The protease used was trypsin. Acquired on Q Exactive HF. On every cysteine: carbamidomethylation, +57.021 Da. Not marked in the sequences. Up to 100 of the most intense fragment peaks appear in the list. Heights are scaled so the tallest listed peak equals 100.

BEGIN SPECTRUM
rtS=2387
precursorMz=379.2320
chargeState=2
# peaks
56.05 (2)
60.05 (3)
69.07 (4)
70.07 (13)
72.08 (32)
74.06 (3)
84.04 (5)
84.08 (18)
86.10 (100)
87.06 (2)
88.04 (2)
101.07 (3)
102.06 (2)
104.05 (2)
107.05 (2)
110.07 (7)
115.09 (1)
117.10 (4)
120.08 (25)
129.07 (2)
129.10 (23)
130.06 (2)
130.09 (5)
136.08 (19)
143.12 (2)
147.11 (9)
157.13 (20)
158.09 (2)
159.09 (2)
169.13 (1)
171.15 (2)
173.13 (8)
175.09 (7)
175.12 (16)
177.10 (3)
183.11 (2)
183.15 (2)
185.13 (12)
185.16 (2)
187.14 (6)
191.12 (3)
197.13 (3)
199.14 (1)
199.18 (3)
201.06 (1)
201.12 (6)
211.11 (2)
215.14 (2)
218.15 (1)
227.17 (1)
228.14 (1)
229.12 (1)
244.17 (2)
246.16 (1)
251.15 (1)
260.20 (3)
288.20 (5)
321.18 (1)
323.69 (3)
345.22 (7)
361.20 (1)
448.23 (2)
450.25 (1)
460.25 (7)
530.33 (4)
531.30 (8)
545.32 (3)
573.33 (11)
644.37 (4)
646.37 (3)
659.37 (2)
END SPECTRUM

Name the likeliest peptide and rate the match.
LALDVAR [0.99]

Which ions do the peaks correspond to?
V immonium = 72.08, L/I immonium = 86.10, D immonium = 88.04, a2 = 157.13, y1-NH3 = 158.09, y1 = 175.12, b2 = 185.13, internal LD-CO = 201.12, internal LD = 229.12, y2 = 246.16, y3 = 345.22, y4 = 460.25, y5 = 573.33, y6 = 644.37

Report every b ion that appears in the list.
b2.

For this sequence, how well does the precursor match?
The expected m/z is 379.2320, making the error +0.1 ppm.

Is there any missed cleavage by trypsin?
It has none.